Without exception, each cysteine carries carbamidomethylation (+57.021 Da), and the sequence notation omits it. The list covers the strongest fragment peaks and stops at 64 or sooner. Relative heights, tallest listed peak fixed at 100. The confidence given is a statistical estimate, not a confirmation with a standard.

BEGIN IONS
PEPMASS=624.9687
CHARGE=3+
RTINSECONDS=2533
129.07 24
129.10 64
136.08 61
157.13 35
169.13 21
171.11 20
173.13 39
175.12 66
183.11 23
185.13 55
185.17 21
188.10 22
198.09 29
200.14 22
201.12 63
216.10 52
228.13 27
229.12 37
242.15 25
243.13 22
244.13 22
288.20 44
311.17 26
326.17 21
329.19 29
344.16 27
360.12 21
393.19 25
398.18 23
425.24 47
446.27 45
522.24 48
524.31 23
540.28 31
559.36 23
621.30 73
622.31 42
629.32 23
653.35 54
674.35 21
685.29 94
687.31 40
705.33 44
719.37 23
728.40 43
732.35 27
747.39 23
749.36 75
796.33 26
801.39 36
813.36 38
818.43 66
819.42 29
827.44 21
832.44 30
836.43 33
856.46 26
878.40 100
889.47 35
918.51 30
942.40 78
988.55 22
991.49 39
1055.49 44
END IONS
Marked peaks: 175.12 = y1 +R | 393.19 = y3 +AM[Oxidation] | 522.24 = y4 +E | 685.29 = y5 +Y | 813.36 = y6 +Q | 942.40 = y7 +E | 1055.49 = y8 +L | 216.10 = b2 +NT | 705.33 = b6 | 621.30 = y5-CH4SO | 749.36 = y6-CH4SO | 796.33 = y6-NH3 | 398.18 = y6-H2O(2+) | 991.49 = y8-CH4SO | 198.09 = b2-H2O | 311.17 = b3-H2O | 540.28 = b5-H2O | 687.31 = b6-H2O | 801.39 = b7-NH3 | 188.10 = a2 | 136.08 = immonium Y
Hits:
  NTIQTM[Oxidation]ILEQYEAM[Oxidation]R | 99%
PTMs: oxidation on M6 and oxidation on M14
Calculated monoisotopic mass: 1871.8757 Da
Mass error: +4.6 ppm
Bonds covered: 9 of 14
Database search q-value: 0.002
From protein: Putative septation protein SpoVG (spoVG, B0MG59)
Residues: 70-84
Taxon: Anaerostipes caccae
Stretches of unproven order: N1-T2, I3-M6, A13-M14

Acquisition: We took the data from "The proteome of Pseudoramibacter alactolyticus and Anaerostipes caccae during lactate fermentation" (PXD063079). The study covers Anaerostipes caccae and Pseudoramibacter alactolyticus. The sample: material: cells; time: mid-exponential phase. Protein cleavage by trypsin. How were the spectra acquired? On Q Exactive, using HCD.